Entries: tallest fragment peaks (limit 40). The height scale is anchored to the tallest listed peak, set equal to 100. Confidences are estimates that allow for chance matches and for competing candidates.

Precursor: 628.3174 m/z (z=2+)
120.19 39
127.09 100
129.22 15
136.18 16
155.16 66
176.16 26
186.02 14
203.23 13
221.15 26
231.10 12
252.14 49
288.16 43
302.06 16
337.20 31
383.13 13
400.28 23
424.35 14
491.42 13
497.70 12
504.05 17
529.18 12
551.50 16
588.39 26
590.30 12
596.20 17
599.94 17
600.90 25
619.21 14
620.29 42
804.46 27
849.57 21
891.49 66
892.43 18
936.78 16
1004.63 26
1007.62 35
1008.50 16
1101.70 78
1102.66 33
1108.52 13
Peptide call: GPPISTDGQDLR
Confidence: confident, 99%
Modifications: none | Chemical formula: C52H86N16O20 | Matched intensity: 61% | Bond coverage: 7 of 11 | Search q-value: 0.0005 | Observed mass: 1254.620 Da | Order not fixed by the main ion series: T6-D7, G8-D10, L11-R12
Labelled peaks: 288.16 = y2+ | 588.39 = y5+ | 804.46 = y7+ | 891.49 = y8+ | 1004.63 = y9+ | 1101.70 = y10+ | 551.50 = y10++ | 599.94 = y11++ | 155.16 = b2+ | 252.14 = b3+ | 127.09 = a2+ | 337.20 = a4+ | 424.35 = a5+ | 619.21 = p-H2O++ | 620.29 = p-NH3++ | 892.43 = y8+ 13C | 1102.66 = y10+ 13C

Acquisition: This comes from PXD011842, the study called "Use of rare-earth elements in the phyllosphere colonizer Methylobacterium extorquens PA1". The sample was obtained from Methylorubrum extorquens PA1. The sample: strain: PA1; material: bacterial cells. Protein digestion was performed with trypsin. Data were collected with HCD fragmentation on Orbitrap Fusion. Fragment tolerance: 0.5 m/z.